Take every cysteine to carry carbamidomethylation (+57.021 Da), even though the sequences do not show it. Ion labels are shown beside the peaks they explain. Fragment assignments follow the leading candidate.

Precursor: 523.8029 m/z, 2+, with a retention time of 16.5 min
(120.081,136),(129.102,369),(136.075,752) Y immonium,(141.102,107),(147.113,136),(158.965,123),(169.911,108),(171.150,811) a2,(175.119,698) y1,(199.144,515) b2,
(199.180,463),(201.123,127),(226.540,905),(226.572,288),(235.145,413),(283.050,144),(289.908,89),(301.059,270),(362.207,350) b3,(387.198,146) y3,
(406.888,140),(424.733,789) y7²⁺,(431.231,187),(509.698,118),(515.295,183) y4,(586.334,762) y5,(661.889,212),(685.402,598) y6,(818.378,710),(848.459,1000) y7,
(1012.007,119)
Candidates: {"VVYVAKPDR": 0.99}
Calculated monoisotopic mass: 1045.5920 Da
Precursor error: -0.7 ppm
Backbone bonds with an ion: 6 of 8
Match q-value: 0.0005
Observed mass: 1045.591 Da
Residues the ladder does not order: P7-D8

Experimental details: Sample: Fomitopsis pinicola. Peptides were generated by digestion with trypsin. Mass spectrometer: Orbitrap Exploris 480.